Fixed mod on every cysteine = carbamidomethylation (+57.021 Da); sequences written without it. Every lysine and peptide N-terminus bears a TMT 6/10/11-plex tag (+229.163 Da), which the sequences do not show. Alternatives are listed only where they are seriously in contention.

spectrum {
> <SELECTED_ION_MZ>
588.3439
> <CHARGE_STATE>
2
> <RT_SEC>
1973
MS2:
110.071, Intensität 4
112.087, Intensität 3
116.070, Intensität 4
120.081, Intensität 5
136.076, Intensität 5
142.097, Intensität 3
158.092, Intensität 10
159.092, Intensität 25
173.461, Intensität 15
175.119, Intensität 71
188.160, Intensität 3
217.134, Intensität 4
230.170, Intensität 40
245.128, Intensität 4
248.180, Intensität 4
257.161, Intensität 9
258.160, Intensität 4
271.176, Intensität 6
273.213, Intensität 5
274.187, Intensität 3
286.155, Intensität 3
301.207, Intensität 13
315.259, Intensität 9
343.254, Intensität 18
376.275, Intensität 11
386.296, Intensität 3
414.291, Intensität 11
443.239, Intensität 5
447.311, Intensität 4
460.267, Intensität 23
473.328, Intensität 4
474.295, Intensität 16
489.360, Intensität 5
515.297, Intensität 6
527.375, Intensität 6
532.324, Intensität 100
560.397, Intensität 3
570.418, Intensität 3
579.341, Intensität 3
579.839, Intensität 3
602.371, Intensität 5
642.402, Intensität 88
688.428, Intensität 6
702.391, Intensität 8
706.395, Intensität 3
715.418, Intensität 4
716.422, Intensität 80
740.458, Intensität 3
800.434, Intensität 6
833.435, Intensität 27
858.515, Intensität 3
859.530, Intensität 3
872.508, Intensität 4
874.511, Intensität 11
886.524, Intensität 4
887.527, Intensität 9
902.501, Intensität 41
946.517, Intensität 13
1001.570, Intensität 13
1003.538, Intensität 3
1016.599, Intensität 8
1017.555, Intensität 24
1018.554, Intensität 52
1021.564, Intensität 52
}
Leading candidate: LMLEWVR, probable
Elemental formula: C52[13C]4H91N12[15N]O12S
Calculated mass: 1174.6735 Da
Error: -0.2 ppm
Cleavages seen: 5 of 6
Taxon: Homo sapiens
Order taken from the database: L3-E4
Fragment matches: 112.087 = imm. R-NH3; 158.092 = y1-NH3+; 159.092 = imm. W; 175.119 = y1+; 230.170 = tag ion; 257.161 = y2-NH3+; 274.187 = y2+; 286.155 = y4-H2O++; 315.259 = a1+; 343.254 = b1+; 443.239 = y3-NH3+; 460.267 = y3+; 474.295 = b2+; 579.341 = prec-H2O++; 579.839 = prec-H2O++ iso1; 688.428 = a4+; 702.391 = y5+; 716.422 = b4+; 833.435 = y6+; 874.511 = a5+; 902.501 = b5+; 1001.570 = b6+
Likely interfering peptide: ALLDPFLR (2+), giving 414.291 = b2+; 527.375 = b3+; 532.324 = y4+; 642.402 = b4+; 886.524 = b6+

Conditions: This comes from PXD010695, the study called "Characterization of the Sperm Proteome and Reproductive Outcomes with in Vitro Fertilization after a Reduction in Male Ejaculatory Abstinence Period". organism=Homo sapiens. Conditions of this sample: material: sperm from semen; clinical group: normal. Cleavage enzyme: trypsin. Mass spectrometer: Orbitrap Fusion. Fragmentation method: HCD.